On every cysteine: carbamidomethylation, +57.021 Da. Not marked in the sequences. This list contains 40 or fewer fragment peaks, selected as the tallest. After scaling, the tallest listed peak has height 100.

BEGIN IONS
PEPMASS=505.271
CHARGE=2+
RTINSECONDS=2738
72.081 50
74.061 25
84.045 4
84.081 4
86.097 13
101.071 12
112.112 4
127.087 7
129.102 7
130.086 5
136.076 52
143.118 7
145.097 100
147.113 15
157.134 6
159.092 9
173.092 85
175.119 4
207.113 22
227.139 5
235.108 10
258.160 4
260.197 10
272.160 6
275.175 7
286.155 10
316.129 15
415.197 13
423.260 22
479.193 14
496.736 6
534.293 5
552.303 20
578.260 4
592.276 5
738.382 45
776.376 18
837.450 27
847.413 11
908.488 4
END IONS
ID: TAVWEYLK, 99%
Modifications: none | Bond coverage: 7 of 7 | Source protein: Slr1619 protein (slr1619, P72897) | Taxon: Synechocystis sp. | Neutral mass: 1008.527 Da
Fragment assignments: 145.10 -> a2 | 173.09 -> b2 | 136.08 -> immonium Y | 72.08 -> immonium V | 738.38 -> y5 | 837.45 -> y6 | 74.06 -> a1 | 423.26 -> y3 | 552.30 -> y4 | 147.11 -> y1 | 316.13 -> int(WE) | 479.19 -> int(WEY) | 415.20 -> int(VWE) | 86.10 -> immonium L/I | 286.16 -> int(VW) | 260.20 -> y2 | 159.09 -> immonium W | 129.10 -> y1-H2O | 272.16 -> b3 | 130.09 -> y1-NH3 | 592.28 -> int(WEYL) | 534.29 -> y4-H2O | 908.49 -> y7 | 258.16 -> int(VW-CO) | 578.26 -> int(VWEY) | 84.08 -> immonium K-NH3 | 84.05 -> immonium E-H2O

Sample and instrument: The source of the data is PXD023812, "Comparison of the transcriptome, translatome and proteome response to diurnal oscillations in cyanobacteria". The specimen is from Synechocystis sp. PCC 6803 substr. GT-I. Sample conditions: strain: PCC 6803 substrain GT-I; material: cells; medium: BG-11; setting: turbidostat photobioreactor, artificial day-night light regime, 7% CO2. The digestion used trypsin. For these measurements the instrument was Q Exactive HF and fragmentation was done by HCD.